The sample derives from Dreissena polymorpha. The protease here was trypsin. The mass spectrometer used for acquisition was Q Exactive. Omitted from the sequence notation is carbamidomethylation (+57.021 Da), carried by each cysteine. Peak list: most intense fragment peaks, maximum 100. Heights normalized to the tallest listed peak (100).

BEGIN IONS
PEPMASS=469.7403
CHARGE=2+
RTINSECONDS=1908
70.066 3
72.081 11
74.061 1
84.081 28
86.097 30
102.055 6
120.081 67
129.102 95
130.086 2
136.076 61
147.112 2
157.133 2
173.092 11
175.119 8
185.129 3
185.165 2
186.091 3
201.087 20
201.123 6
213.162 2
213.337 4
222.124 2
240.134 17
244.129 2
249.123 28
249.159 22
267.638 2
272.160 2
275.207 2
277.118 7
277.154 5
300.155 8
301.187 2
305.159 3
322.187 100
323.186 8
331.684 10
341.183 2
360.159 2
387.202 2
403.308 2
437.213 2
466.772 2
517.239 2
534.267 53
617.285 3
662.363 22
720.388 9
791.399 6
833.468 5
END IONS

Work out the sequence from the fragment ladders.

The precursor m/z of 469.7403 at charge 2+ translates to a neutral mass of 937.466 Da.

y-ion ladder, read starting at the C-terminus, from H2O plus a proton (19.018):
y1 175.119: +156.101 = R
y2 322.187: +147.068 = F
y3 437.213: +115.026 = D
y4 534.267: +97.054 = P
y5 662.363: +128.096 = K
y6 791.399: +129.036 = E
Remaining mass between the last y ion and MH+: 147.07 = F

b ions, from the N-terminus, starting at a proton (1.007):
b2 277.118: +276.111 = a gap that could be E + F
b(n) 617.285: +340.167 = a gap (residues unknown)
Mass difference, last b ion to MH+ minus H2O: 303.18 = a gap that could be F + R

Sequence matched: FEKPDFR (theoretical mass 937.466 Da).

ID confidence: 0.99
Annotation:
322.187 → y2
120.081 → imm. F
534.267 → y4
249.123 → a2
84.081 → imm. K-NH3
662.363 → y5
331.684 → y5²⁺
175.119 → y1
277.118 → b2
102.055 → imm. E
791.399 → y6
305.159 → y2-NH3
70.066 → imm. P
617.285 → b5
437.213 → y3
267.638 → y4²⁺
517.239 → y4-NH3
387.202 → b3-H2O
341.183 → internal-KPD